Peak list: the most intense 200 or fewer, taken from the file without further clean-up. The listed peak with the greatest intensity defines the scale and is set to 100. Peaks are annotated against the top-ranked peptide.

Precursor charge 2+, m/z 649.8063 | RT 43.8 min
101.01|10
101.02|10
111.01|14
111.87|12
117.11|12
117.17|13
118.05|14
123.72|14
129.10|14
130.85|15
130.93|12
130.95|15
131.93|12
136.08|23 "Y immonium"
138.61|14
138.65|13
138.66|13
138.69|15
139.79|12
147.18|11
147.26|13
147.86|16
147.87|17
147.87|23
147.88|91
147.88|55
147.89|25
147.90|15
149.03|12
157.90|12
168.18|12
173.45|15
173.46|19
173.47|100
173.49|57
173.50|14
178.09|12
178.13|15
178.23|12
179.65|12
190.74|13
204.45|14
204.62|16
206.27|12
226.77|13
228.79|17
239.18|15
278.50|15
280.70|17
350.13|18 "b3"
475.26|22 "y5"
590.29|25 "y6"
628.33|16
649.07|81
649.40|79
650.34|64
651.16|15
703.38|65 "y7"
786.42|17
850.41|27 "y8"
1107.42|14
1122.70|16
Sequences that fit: {"EGYVM[+15.9949]LN[+0.9840]GATAR": "medium, 80%"}

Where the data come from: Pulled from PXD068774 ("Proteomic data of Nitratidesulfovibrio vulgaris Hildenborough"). This one is from Nitratidesulfovibrio vulgaris str. Hildenborough. For digestion, trypsin was used. The measurements used Orbitrap Fusion as the mass spectrometer and HCD for fragmentation.